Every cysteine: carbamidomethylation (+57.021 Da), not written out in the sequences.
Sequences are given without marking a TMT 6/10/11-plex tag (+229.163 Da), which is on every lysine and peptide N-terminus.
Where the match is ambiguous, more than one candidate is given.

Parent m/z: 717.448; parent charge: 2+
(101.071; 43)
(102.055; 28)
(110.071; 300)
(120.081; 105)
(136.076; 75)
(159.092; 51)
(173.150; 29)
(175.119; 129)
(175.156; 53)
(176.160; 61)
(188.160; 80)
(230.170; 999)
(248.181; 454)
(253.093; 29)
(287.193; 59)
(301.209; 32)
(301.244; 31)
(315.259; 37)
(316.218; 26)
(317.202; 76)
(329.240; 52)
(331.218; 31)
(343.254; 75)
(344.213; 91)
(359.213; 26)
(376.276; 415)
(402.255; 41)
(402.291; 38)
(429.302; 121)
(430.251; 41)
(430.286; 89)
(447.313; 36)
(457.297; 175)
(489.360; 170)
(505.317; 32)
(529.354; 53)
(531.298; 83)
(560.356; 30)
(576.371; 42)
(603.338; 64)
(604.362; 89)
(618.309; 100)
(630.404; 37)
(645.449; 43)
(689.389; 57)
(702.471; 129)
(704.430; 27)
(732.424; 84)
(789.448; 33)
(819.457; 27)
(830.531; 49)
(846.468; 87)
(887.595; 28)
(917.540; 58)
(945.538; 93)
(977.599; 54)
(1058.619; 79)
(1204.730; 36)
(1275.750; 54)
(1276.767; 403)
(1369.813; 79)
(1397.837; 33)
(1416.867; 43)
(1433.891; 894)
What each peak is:
cleaved tag	230.170
parent	1433.891
y1	376.276
b3	457.297
y2	489.360
y5	702.471
a3	429.302
imm F	120.081
b8	945.538
b2	344.213
b4	604.362
b7	846.468
b5	732.424
b9	1058.619
b1	287.193
a8	917.540
y7	977.599
y6	830.531
imm Q	101.071
y4	645.449
a4	576.371
b6	789.448
a5	704.430
a2	316.218
Hits: {"GGLFQGGVLK": "very high, 99%"}
Mods: only the fixed ones; Molecular formula: C61[13C]8H114N14[15N]2O16; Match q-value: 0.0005; Protein: WAS/WASL-interacting protein family member 2 (WIPF2, Q8TF74); Position in protein: 85-94; Taxon: Homo sapiens

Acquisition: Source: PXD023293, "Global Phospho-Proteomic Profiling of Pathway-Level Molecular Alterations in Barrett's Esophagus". Species sampled: Homo sapiens. Experimental condition: material: esophageal biopsy; multiplexed: Barrett's esophagus, paired adjacent normal and non-Barrett's control biopsies. For digestion, trypsin was used. The data come from Q Exactive HF-X. The software merged each recognised isotope cluster into one peak at charge 1.